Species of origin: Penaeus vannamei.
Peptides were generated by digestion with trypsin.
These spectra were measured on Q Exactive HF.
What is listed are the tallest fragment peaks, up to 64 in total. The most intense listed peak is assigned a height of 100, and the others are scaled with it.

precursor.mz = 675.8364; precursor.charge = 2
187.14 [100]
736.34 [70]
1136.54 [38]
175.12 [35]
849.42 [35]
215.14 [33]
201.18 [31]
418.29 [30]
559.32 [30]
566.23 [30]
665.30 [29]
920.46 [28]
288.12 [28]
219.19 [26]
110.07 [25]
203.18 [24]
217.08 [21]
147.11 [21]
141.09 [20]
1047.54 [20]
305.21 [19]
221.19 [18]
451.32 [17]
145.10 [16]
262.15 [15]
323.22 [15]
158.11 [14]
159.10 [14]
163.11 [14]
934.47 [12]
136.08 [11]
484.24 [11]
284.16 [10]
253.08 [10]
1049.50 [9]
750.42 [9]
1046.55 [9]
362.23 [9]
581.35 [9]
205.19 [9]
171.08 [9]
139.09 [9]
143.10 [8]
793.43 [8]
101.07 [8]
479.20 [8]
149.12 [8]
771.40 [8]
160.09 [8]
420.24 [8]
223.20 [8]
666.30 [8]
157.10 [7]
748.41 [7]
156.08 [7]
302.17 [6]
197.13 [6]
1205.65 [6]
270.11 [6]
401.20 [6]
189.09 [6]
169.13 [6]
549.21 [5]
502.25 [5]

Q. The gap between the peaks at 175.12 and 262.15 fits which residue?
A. Difference 87.03, in line with serine (S) (residue mass 87.03).

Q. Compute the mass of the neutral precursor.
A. 1349.658 Da, from (m/z − 1.00728) × 2.

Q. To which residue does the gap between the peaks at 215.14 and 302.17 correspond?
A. The gap equals 87.03 and corresponds to serine (S), which has a residue mass of 87.03.

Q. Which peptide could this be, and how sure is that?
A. TLSEAIAVSC[Carbamidomethyl]GSR
ID confidence: high
Not ruled out: -

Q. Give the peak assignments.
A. 175.12 -> y1+ +R, 262.15 -> y2+ +S, 479.20 -> y4+ +C[Carbamidomethyl]G, 566.23 -> y5+ +S, 665.30 -> y6+ +V, 736.34 -> y7+ +A, 849.42 -> y8+ +I, 920.46 -> y9+ +A, 1049.50 -> y10+ +E, 1136.54 -> y11+ +S, 215.14 -> b2+ +TL, 302.17 -> b3+ +S, 502.25 -> b5+ +EA, 549.21 -> y5-NH3+, 197.13 -> b2-H2O+, 284.16 -> b3-H2O+, 484.24 -> b5-H2O+, 187.14 -> a2+, 189.09 -> internal SE-CO, 217.08 -> internal SE, 270.11 -> internal SEA-H2O, 288.12 -> internal SEA, 401.20 -> internal LSEA

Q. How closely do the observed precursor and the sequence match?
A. Since the calculated m/z is 675.8377, the error works out to -2.0 ppm.